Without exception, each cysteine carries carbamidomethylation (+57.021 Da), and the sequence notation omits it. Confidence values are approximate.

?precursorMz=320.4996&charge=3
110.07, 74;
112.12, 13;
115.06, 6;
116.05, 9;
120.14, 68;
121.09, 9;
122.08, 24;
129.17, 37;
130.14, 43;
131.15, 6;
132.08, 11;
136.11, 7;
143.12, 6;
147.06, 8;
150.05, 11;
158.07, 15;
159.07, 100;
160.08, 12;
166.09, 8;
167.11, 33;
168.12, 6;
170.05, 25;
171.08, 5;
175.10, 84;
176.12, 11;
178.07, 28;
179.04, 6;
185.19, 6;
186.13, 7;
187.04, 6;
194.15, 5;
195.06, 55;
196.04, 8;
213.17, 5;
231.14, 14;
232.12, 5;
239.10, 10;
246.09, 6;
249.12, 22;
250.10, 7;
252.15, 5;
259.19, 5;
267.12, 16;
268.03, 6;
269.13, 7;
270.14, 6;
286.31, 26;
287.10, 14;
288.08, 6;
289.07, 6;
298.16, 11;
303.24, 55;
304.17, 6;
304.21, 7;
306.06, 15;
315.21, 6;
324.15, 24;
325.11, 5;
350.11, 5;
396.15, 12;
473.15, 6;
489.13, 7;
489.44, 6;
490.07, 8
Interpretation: GHEFWKR, 95%
Chemical formula: C45H62N14O10 | Explained intensity: 47% | Cleavages seen: 5 of 6 | Protein: Cystathionine beta-lyase MetC (metC, P06721) | Stretches of unproven order: G1-H2
Peak assignments: y1 (175.10), y2 (303.24), y3 (489.44), b2 (195.06), b3 (324.15), b3-H2O (306.06), a2 (167.11), imm H (110.07), imm F (120.14), imm W (159.07)

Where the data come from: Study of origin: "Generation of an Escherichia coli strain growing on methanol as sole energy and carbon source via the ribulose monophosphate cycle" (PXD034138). Source organism: Escherichia coli. Sample conditions: material: cells. The peptides result from digestion with trypsin. Note that the instrument was Orbitrap Fusion Lumos. Low-resolution MS/MS; allow 0.5 m/z on fragment masses.